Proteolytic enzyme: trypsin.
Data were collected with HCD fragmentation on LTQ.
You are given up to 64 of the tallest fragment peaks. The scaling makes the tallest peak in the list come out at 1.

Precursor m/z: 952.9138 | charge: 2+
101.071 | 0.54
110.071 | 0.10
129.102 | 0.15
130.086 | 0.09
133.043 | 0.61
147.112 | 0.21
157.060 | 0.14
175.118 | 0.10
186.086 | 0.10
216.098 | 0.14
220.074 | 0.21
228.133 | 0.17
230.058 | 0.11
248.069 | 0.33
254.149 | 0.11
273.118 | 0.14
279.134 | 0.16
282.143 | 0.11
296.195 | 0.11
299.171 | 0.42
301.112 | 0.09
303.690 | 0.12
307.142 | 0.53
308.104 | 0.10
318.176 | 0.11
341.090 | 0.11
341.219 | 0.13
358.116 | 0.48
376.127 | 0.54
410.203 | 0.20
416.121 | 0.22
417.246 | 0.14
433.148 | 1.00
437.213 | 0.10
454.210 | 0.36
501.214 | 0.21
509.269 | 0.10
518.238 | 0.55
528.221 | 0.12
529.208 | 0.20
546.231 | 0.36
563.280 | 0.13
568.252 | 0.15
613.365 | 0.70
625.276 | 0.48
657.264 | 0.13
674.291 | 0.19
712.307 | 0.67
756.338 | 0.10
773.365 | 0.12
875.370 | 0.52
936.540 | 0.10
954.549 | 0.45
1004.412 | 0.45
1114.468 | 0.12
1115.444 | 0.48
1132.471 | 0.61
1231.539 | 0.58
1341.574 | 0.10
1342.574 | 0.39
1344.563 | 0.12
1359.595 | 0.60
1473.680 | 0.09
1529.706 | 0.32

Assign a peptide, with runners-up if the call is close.
C[+57.0215]SQGIQVQEYSGNFC[+57.0215]K
Probability: 0.99

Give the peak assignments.
y1 (147.11); y2 (307.14); y3 (454.21); y4 (568.25); y5 (625.28); y6 (712.31); y7 (875.37); y8 (1004.41); y9 (1132.47); y10 (1231.54); y11 (1359.60); y13 (1529.71); b2 (248.07); b3 (376.13); b4 (433.15); b5 (546.23); b6 (674.29); b7 (773.37); y1-H2O (129.10); y1-NH3 (130.09); y9-H2O (1114.47); y9-NH3 (1115.44); y11-H2O (1341.57); y11-NH3 (1342.57); b2-H2O (230.06); b3-H2O (358.12); b4-NH3 (416.12); b5-H2O (528.22); b5-NH3 (529.21); b6-NH3 (657.26); b7-NH3 (756.34); a1 (133.04); a2 (220.07); a5 (518.24); QG internal (186.09); SQ internal (216.10); QV internal (228.13); SQG internal (273.12); QGI internal (299.17); FC[+57.0215] internal (308.10); IQV internal (341.22); immonium Q (101.07)

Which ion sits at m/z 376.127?
The identity of the m/z 376.127 peak is b3: the first 3 residues (CSQ), charge 1+.

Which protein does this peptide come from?
Protein transport protein SEC24 B (SEC24B, Q9M291), residues 759 to 774; the same sequence is also encoded elsewhere (other genes: 9).

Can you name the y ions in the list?
y1, y2, y3, y4, y5, y6, y7, y8, y9, y10, y11 and y13.